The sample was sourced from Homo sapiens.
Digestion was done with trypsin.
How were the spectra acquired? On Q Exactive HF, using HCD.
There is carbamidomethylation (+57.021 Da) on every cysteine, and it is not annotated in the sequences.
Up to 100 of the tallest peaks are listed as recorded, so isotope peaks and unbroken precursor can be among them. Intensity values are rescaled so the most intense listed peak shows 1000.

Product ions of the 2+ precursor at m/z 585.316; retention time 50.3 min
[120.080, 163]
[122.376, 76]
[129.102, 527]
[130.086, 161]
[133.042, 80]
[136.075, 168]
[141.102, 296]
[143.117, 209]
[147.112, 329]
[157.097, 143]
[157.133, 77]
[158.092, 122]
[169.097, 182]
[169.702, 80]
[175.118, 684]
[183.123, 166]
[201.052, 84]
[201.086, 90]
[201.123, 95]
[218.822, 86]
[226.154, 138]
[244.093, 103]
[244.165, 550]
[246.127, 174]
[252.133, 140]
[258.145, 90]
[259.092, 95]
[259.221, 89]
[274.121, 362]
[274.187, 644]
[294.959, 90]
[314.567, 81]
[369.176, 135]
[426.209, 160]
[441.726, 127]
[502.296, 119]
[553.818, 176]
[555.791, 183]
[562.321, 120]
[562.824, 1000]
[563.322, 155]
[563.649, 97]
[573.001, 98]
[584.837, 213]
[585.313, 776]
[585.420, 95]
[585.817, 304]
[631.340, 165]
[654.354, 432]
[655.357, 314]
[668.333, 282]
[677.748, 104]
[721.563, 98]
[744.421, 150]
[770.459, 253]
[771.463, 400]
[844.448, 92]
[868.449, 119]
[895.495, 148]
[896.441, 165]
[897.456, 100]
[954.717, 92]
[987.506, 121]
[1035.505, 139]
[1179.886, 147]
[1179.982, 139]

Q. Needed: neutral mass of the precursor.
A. A neutral mass of 1168.617 Da follows from (m/z − 1.00728) × 2.

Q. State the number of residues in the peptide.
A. It contains 9 residues.

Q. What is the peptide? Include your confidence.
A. (+26)-RQDLEVEVR [good]

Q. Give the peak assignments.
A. 158.092 y1-NH3, 175.118 y1, 183.123 b1, 274.187 y2, 426.209 b3, 502.296 y4, 585.313 precursor^2, 585.817 precursor^2 M+1, 631.340 y5, 668.333 b5, 744.421 y6, 868.449 a7, 896.441 b7, 987.506 y8

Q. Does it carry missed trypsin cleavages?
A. The missed-cleavage count is 1, with no cut after R1.

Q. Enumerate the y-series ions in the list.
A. y1, y2, y4, y5, y6 and y8.